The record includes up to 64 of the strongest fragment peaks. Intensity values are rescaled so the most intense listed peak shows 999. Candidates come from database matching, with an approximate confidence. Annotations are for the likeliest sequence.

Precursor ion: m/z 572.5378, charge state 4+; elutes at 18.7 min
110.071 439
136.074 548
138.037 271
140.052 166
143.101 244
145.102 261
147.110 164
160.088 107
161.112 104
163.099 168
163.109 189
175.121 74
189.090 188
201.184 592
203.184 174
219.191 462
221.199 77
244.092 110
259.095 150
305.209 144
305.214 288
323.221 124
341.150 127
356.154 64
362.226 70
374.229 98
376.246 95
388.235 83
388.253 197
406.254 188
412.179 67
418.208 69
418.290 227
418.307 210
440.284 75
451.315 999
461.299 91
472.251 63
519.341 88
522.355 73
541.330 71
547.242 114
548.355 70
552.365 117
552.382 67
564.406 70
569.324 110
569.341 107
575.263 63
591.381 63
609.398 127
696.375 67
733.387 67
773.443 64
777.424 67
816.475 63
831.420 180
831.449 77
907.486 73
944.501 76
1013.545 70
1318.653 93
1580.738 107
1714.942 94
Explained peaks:
ion	m/z
y1 +K[+304.2054]	451.315
y2 +T	552.365
b1 +[+304.2054]-T	406.254
b2 +Y	569.324
b4 +FD	831.420
a2	541.330
internal PNEA	412.179
Imm-Y	136.074
cleaved tag	305.214
ID: [+304.2054]-TYFDPNEAYQDSTK[+304.2054]
Assignment confidence: 0.90
Molecular formula: C88[13C]14H151N23[15N]2O34
Precursor error: -2.0 ppm
Backbone bonds with an ion: 5 of 13
Order not shown by the fragments: F3-D4, P5-S12

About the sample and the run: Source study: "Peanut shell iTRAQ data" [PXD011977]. Sample origin: Arachis hypogaea. Experimental condition: run type: fraction series; material: shell; extract: high-pH reversed-phase peptide fraction; itraq channels: mixed treatment conditions. Digestion of the proteins employed trypsin. The instrument used was TripleTOF 5600.